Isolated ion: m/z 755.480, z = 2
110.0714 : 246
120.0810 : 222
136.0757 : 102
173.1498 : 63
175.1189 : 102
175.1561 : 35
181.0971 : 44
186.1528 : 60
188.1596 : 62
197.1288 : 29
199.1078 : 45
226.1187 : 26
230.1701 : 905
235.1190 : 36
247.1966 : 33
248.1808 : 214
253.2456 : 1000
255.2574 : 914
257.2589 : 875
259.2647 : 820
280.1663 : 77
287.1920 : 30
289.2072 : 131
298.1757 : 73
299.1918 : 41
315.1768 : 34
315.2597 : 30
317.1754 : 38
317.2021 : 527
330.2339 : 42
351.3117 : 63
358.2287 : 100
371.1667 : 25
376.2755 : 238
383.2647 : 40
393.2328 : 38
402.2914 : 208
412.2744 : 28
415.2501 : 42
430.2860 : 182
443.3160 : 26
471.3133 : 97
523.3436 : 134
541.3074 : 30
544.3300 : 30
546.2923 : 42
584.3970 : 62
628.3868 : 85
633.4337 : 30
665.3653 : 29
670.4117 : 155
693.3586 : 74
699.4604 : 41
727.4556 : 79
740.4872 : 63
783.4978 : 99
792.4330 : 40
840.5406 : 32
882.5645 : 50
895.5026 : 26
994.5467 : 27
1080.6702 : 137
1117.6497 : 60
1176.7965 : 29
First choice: (tmt)-SIPTVLFFK(tmt) - strong
Modifications: a TMT 6/10/11-plex tag on the N-terminus and a TMT 6/10/11-plex tag on K9
Formula: C69[13C]8H122N12[15N]2O16
Theoretical neutral mass: 1508.9372 Da
Intensity explained: 37%
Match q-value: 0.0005
Neutral mass: 1508.945 Da
Order not shown by the fragments: P3-T4
Identified fragments:
376.2755 y1
523.3436 y2
670.4117 y3
783.4978 y4
882.5645 y5
1080.6702 y7
317.2021 b1
430.2860 b2
628.3868 b4
727.4556 b5
840.5406 b6
412.2744 b2-H2O
289.2072 a1
402.2914 a2
699.4604 a5
280.1663 PTV-H2O internal
298.1757 PTV internal
120.0810 imm F
230.1701 cleaved tag

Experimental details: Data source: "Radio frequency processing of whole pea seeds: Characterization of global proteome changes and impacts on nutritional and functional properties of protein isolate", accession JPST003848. This sample is of Lathyrus oleraceus subsp. oleraceus origin. Conditions of this sample: material: seed protein isolate. Protease: trypsin. Acquisition was done on Q Exactive.